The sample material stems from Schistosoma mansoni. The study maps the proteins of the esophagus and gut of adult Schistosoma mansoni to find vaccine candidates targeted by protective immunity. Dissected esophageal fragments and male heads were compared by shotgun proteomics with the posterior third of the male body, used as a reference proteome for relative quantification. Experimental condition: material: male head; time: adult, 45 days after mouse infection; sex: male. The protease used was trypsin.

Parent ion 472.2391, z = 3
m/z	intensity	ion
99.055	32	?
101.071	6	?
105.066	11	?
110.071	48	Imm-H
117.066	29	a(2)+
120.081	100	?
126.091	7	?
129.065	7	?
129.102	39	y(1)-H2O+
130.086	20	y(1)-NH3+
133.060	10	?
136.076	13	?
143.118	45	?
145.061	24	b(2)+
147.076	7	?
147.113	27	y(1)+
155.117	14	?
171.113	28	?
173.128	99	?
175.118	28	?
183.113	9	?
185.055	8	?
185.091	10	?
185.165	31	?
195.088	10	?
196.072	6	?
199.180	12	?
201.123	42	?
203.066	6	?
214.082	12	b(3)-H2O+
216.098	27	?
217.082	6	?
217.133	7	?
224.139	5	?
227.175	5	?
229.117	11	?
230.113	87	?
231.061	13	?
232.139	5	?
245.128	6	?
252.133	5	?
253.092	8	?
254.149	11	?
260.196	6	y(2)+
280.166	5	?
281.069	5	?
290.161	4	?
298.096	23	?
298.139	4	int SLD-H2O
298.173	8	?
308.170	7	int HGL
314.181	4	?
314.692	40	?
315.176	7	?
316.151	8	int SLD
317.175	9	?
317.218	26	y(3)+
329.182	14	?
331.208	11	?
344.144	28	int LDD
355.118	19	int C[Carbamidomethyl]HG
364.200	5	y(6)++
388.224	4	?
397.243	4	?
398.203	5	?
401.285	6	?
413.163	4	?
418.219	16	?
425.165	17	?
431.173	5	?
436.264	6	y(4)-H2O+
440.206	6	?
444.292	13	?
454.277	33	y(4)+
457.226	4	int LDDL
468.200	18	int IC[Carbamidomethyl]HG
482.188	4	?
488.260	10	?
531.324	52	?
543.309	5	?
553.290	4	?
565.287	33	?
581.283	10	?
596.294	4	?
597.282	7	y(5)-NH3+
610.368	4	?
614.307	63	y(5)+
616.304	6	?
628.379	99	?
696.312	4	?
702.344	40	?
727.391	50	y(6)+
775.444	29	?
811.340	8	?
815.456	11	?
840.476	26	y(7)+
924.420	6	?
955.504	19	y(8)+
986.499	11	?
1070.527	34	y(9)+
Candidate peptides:
- GSSLDDLIC[Carbamidomethyl]HGLK, probability 0.99
Theoretical neutral mass: 1413.6922 Da
Precursor error: +2.3 ppm
Share of listed intensity explained: 30%
Cleavages seen: 10 of 12
Observed mass: 1413.695 Da